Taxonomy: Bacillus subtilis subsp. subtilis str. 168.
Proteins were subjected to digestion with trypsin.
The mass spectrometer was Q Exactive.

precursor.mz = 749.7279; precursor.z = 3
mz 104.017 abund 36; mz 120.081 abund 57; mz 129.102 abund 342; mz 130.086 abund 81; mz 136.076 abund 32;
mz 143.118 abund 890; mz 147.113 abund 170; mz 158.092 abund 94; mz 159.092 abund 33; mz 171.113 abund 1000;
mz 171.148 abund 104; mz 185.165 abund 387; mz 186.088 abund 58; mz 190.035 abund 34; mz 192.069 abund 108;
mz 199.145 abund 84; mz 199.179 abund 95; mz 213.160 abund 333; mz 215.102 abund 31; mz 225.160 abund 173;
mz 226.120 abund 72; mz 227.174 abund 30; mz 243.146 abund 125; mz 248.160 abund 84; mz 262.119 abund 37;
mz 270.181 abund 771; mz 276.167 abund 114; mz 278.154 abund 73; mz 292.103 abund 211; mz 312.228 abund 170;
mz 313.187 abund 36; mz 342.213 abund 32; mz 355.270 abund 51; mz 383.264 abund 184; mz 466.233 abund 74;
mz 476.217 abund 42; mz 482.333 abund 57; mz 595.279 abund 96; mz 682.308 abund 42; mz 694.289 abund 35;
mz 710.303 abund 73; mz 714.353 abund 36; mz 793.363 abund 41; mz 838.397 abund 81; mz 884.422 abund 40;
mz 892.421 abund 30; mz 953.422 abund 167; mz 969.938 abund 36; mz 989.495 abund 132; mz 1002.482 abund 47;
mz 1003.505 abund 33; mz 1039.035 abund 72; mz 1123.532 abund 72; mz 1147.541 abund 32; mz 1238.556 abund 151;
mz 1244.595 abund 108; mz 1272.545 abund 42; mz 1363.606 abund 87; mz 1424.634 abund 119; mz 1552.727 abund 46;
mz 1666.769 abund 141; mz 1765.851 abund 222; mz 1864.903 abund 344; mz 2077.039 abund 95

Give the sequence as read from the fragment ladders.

At charge 3+, a precursor m/z of 749.7279 gives a neutral mass of 2246.162 Da.

Starting from water plus a proton (19.018), the y series reads from the C-terminus:
y1 147.113: +128.095 = K
y2 278.154: +131.041 = M
y4 466.233: +188.079 = a gap consistent with G + M, or S + T
y5 595.279: +129.046 = E
y6 710.303: +115.024 = D
y7 838.397: +128.094 = K
y8 953.422: +115.025 = D
y10 1123.532: +170.110 = a gap consistent with A + V, or G + L/I
y11 1238.556: +115.024 = D
y12 1424.634: +186.078 = W
y13 1552.727: +128.093 = K
y14 1666.769: +114.042 = N
y15 1765.851: +99.082 = V
y16 1864.903: +99.052 = V
y18 2077.039: +212.136 = a gap consistent with L/I + V
Between the last y ion and the whole peptide (MH+): 170.13 = an unread stretch

The b-ion series, read from the N-terminus, with a start of 1.007 (one proton):
b2 171.113: +170.106 = a gap consistent with A + V, or G + L/I
b3 270.181: +99.068 = V
b4 383.264: +113.083 = L/I
b5 482.333: +99.069 = V

From these steps alone: [170.106 Da]VLVVNKWD[170.110 Da]DKDE[188.079 Da]MK. L = Leu or Ile.

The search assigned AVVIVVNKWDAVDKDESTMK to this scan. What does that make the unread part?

The gap of 170.106 is AV, calculated 170.106.
The gap of 170.110 is AV, calculated 170.106.
The gap of 188.079 is ST, calculated 188.080.
Total: 2246.162 Da calculated, 2246.162 Da from the precursor.

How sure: near certain
Annotation: 171.113 (b2), 143.118 (a2), 270.181 (b3), 185.165 (int. VI-CO), 1864.903 (y16), 129.102 (y1-H2O), 213.160 (int. VI), 1765.851 (y15), 383.264 (b4), 312.228 (int. VVI), 147.113 (y1), 953.422 (y8), 1238.556 (y11), 1666.769 (y14), 989.495 (y17^2), 243.146 (int. NK), 1424.634 (y12), 171.148 (int. VV-CO), 595.279 (y5), 2077.039 (y18), 199.145 (int. VV), 130.086 (y1-NH3), 838.397 (y7), 466.233 (y4), 278.154 (y2), 710.303 (y6), 1039.035 (y18^2), 1123.532 (y10), 482.333 (b5), 355.270 (a4), 1552.727 (y13), 313.187 (int. VVN), 159.092 (imm W), 342.213 (int. VNK), 215.102 (int. VD)